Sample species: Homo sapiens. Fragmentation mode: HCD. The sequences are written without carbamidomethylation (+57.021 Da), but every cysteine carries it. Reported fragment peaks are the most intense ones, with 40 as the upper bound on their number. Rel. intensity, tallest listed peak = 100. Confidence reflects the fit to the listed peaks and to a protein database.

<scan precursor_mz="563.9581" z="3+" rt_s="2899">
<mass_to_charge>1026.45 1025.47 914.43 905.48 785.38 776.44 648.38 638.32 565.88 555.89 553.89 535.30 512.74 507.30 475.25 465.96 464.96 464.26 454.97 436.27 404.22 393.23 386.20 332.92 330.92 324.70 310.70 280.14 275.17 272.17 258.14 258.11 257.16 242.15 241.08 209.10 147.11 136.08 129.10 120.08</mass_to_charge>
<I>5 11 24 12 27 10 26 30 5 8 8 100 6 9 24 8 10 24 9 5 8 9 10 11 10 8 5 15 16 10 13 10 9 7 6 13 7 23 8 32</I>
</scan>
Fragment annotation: b(6)+ 535.30, imm(F) 120.08, y(5)+ 638.32, y(6)+ 785.38, b(7)+ 648.38, y(7)+ 914.43, b(5)+ 464.26, y(4)+ 475.25, imm(Y) 136.08, y(2)+ 275.17, b(3)+ 280.14, b(2)+ 209.10, y(2)-NH3+ 258.14, b(9)+ 905.48, y(8)-NH3+ 1025.47, y(3)-H2O+ 386.20, b(8)+ 776.44, internal-QE 258.11, a(6)+ 507.30, y(2)-H2O+ 257.16, b(4)+ 393.23, b(7)++ 324.70, y(3)+ 404.22, y(1)-H2O+ 129.10, y(1)+ 147.11, internal-LQ 242.15, y(8)-H2O++ 512.74, a(5)+ 436.27
Top candidate: AHALAALQEFYAEQK
Probability correct: 0.99
Runners-up: none in contention
Mods: none
Molecular formula: C77H116N20O23
Intensity explained: 84%
Bonds covered: 13 of 14
From protein: EEF1A lysine methyltransferase 1 (EEF1AKMT1, Q8WVE0)
Taxon: Homo sapiens
Residues whose order the peaks leave open: A1-H2